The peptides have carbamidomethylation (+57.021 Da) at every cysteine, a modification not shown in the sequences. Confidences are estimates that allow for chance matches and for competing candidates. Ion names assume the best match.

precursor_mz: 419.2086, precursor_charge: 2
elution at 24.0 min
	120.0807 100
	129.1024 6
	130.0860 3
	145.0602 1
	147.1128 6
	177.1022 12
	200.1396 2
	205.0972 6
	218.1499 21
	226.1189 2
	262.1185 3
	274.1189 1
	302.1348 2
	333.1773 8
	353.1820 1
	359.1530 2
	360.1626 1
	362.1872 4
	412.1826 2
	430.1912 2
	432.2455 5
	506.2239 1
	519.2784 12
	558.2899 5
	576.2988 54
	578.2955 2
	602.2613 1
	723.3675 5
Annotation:
- y1, 147.1128
- y2, 218.1499
- y3, 333.1773
- y4, 432.2455
- y5, 519.2784
- y6, 576.2988
- y7, 723.3675
- y7²⁺, 362.1872
- b3, 262.1185
- y1-H2O, 129.1024
- y1-NH3, 130.0860
- y2-H2O, 200.1396
- y6-H2O, 558.2899
- y7-H2O²⁺, 353.1820
- b7-H2O, 602.2613
- int(GS), 145.0602
- int(GF-CO), 177.1022
- int(GF), 205.0972
- int(SVD), 302.1348
- int(GSVD), 359.1530
- immonium F, 120.0807
Proposed sequence: GGFGSVDAK
Confidence: 99%
Also possible: none
Calculated monoisotopic mass: 836.4028 Da
Mass error: -0.2 ppm
Bonds covered: 7 of 8
From protein: Fibrinogen C-terminal domain-containing protein (fga, A0A8C4DM08)
Protein positions: 526-534
Order not shown by the fragments: none

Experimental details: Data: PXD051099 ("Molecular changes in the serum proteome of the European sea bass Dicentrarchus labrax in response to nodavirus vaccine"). The sample was sourced from Dicentrarchus labrax. Experimental condition: material: blood serum. The peptides result from digestion with trypsin. Data were collected on Orbitrap Exploris 480.